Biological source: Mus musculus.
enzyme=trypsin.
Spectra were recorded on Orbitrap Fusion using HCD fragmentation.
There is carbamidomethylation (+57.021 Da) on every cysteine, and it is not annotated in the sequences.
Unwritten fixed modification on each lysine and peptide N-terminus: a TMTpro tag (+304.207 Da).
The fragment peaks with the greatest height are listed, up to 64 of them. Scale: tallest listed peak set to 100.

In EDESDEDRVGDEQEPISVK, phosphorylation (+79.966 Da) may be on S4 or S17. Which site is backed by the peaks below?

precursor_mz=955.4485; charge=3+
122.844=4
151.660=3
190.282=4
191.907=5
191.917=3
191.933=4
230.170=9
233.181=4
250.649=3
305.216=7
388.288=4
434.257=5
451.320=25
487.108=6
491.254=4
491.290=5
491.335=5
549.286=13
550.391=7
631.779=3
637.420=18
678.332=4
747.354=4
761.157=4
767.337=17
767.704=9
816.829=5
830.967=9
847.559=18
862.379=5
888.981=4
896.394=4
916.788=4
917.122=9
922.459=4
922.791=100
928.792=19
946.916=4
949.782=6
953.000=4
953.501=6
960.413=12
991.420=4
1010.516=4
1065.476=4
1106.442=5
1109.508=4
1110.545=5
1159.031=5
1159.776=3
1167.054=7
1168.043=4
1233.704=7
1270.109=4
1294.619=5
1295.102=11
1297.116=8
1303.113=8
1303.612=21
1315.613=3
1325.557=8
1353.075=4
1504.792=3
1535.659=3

Placement on S4 fits y(3) at 637.420, y(12)++ at 830.967 and y(5) at 847.559; placement on S17 does not. The peptide is EDES[Phospho]DEDRVGDEQEPISVK, with the modification on S4.

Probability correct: 99%
Fragment assignments: p-H3PO4+++ = 922.791; y(1) = 451.320; y(5) = 847.559; y(3) = 637.420; b(11)-H3PO4++ = 767.337; b(2) = 549.286; b(14)-H3PO4++ = 960.413; y(12)++ = 830.967; y(8) = 1233.704; y(2) = 550.391; intact tag = 305.216; y(18)-H3PO4++ = 1167.054; y(14)++ isotope = 953.501; p-NH3+++ = 949.782; b(5)-H3PO4 = 862.379; b(1) = 434.257; b(7)-H3PO4 = 1106.442; y(15)++ = 1010.516; y(14)++ = 953.000; b(16)-H3PO4++ = 1065.476; b(4)-H3PO4 = 747.354; b(6)-H3PO4 = 991.420; b(3) = 678.332; b(8)-H3PO4++ = 631.779